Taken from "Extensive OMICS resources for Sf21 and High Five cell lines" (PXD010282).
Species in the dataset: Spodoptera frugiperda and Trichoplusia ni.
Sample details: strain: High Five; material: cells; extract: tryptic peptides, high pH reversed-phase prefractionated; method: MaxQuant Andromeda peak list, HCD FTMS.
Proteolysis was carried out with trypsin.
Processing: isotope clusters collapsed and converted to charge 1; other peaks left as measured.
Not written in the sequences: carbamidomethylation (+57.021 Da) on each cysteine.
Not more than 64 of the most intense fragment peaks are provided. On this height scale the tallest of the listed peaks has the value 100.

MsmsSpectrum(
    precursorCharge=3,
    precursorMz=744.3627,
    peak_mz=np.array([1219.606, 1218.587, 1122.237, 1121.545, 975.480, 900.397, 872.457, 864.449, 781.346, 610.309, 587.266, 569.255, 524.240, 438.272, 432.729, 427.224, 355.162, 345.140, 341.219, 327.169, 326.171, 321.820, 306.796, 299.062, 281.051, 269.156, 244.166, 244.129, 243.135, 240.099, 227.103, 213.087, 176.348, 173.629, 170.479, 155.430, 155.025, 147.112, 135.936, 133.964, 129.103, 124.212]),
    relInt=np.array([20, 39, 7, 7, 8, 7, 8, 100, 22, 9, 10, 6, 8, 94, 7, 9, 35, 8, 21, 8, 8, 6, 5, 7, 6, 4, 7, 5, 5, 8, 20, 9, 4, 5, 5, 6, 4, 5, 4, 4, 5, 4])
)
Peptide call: ESEQIPDLTPEQPAEEPPPK
Assignment confidence: 0.90
Modified residues: none; Monoisotopic mass: 2230.0641 Da; Precursor error: +1.0 ppm; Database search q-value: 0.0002; Organism: Trichoplusia ni
Fragment annotation: [(129.103, "y1-H2O"), (147.112, "y1"), (213.087, "PD internal"), (227.103, "PE internal"), (244.166, "y2"), (326.171, "IPD internal"), (341.219, "y3"), (345.140, "SEQ internal"), (355.162, "PEQ internal"), (432.729, "y8++"), (438.272, "y4"), (524.240, "PAEEP internal"), (569.255, "b5-H2O"), (587.266, "b5"), (781.346, "b7-H2O"), (864.449, "y8"), (975.480, "y9-NH3"), (1121.545, "y10"), (1218.587, "y11")]